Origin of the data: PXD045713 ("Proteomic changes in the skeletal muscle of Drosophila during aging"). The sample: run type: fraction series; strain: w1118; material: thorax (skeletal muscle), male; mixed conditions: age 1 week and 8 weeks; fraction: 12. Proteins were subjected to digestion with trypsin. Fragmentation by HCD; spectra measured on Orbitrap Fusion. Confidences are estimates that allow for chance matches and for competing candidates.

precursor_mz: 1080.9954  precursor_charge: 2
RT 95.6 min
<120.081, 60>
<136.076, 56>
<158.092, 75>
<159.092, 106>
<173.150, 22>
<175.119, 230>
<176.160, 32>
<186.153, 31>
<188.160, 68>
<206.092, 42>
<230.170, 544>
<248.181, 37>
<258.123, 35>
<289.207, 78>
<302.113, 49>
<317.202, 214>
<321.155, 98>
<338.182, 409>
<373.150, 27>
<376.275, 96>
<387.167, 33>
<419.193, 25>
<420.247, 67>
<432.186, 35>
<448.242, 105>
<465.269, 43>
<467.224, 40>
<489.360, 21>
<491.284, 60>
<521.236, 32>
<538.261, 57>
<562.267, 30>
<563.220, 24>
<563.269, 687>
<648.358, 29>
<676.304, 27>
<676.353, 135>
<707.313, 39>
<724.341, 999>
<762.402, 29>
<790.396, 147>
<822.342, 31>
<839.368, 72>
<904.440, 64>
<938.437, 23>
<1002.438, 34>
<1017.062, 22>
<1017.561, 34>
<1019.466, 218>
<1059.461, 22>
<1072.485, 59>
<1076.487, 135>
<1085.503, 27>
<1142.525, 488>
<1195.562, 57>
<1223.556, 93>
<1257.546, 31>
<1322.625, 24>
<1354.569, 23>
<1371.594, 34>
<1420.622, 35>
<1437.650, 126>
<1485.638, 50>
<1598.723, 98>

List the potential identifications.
{"[+229.1629]-SMDLNNDGFVDWAEYR": "firm"}

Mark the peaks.
120.08 imm(F)
136.08 imm(Y)
158.09 y_1-NH3
159.09 imm(W)
175.12 y_1
230.17 whole tag
258.12 int WA
289.21 a_1
302.11 int DW
317.20 b_1
321.16 y_2-NH3
338.18 y_2
373.15 int DWA
387.17 int WAE
419.19 int DGFV
420.25 a_2
448.24 b_2
467.22 y_3
521.24 y_4-NH3
538.26 y_4
563.27 b_3
648.36 a_4
676.35 b_4
707.31 y_5-NH3
724.34 y_5
762.40 a_5
790.40 b_5
822.34 y_6-NH3
839.37 y_6
904.44 b_6
938.44 y_7
1002.44 b_7-NH3
1019.47 b_7
1059.46 b_8-NH3
1072.49 precursor-NH3²⁺
1076.49 b_8
1085.50 y_8
1142.53 y_9
1195.56 a_9
1223.56 b_9
1257.55 y_10
1322.63 b_10
1354.57 y_11-NH3
1371.59 y_11
1420.62 b_11-NH3
1437.65 b_11
1485.64 y_12
1598.72 y_13

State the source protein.
FI16806p1 (Dm_3R:88623, Q0KI39), residues 246 to 261.

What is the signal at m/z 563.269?
The peak at m/z 563.269 is b_3: the first 3 residues (SMD), charge 1+.

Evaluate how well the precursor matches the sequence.
The deviation from the calculated m/z of 1080.9965 is -1.0 ppm.